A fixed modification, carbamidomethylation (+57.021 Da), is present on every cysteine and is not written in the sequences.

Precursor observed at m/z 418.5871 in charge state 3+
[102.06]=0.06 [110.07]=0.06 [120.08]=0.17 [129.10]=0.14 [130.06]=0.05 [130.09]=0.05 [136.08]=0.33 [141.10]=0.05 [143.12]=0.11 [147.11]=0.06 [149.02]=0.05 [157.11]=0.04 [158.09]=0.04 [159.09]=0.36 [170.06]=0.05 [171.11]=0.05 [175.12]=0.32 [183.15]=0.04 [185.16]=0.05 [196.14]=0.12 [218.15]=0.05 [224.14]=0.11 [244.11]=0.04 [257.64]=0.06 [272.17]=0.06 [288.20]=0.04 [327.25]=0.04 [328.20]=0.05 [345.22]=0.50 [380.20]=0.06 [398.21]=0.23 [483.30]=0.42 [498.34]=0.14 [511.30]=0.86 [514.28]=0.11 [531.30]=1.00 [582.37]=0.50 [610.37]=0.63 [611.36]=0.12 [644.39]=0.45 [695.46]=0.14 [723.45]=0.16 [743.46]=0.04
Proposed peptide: RGPSLVIWGIR
Conf.: 0.99
Monoisotopic mass: 1252.7404 Da | Precursor mass error: -0.8 ppm | Matched intensity: 78% | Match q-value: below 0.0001 | Protein: Glutamate synthase subunit beta (IGS65_006030, A0AAX1K0D5) | Residues: 449-459 | Taxon: Streptococcus mutans | Observed mass: 1252.739 Da | Residues whose order the peaks leave open: R1-S4
Annotation: [(531.30, "y4"), (511.30, "b5"), (610.37, "b6"), (345.22, "y3"), (582.37, "a6"), (644.39, "y5"), (483.30, "a5"), (159.09, "W immonium"), (175.12, "y1"), (398.21, "b4"), (723.45, "b7"), (695.46, "a7"), (143.12, "int(GI-CO)"), (514.28, "y4-NH3"), (257.64, "y4-NH3++"), (380.20, "b4-H2O"), (171.11, "int(GI)"), (328.20, "y3-NH3"), (743.46, "y6"), (157.11, "y1-H2O"), (244.11, "int(WG)"), (158.09, "y1-NH3"), (288.20, "y2")]

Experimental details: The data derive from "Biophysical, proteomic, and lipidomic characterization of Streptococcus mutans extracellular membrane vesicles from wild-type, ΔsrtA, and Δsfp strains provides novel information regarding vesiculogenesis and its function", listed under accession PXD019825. The sample was obtained from Streptococcus mutans serotype C. Sample details: material: cytoplasmic membrane; medium: Terleckyj defined medium; genotype: srtA deletion. The peptides result from digestion with trypsin. Which instrument? Q Exactive HF.